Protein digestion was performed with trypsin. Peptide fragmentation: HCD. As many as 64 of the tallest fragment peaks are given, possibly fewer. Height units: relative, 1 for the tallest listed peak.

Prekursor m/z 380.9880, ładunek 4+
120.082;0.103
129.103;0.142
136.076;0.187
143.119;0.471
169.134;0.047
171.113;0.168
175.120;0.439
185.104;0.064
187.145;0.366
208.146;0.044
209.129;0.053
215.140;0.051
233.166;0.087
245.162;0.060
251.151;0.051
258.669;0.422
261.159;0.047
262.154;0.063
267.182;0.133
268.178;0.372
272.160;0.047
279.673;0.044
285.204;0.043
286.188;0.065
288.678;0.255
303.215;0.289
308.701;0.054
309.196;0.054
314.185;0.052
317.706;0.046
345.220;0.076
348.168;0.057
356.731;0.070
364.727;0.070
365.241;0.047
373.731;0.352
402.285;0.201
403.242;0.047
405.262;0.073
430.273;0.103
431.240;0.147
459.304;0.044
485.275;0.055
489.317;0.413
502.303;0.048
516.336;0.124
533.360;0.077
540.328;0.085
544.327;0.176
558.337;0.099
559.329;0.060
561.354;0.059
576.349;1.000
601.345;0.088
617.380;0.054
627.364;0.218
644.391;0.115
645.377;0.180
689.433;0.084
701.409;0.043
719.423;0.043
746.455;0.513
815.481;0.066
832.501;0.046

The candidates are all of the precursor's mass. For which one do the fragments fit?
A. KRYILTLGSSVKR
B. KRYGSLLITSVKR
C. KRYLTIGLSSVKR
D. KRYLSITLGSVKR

C; KRYLTIGLSSVKR.

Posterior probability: 99%
Assignments: 136.076 [imm(Y)], 143.119 [IG-CO internal], 171.113 [IG internal], 175.120 [y1], 187.145 [LT-CO internal], 215.140 [LT internal], 245.162 [y4(2+)], 268.178 [b2-NH3], 272.160 [TIG internal], 279.673 [y5-H2O(2+)], 285.204 [b2], 286.188 [y2-NH3], 288.678 [y5(2+)], 303.215 [y2], 345.220 [y6(2+)], 364.727 [y7-H2O(2+)], 373.731 [y7(2+)], 402.285 [y3], 430.273 [y8(2+)], 431.240 [b3-NH3], 489.317 [y4], 533.360 [a4], 544.327 [b4-NH3], 558.337 [y5-H2O], 561.354 [b4], 576.349 [y5], 644.391 [b5-H2O], 645.377 [b5-NH3], 689.433 [y6], 746.455 [y7], 815.481 [b7-NH3], 832.501 [b7]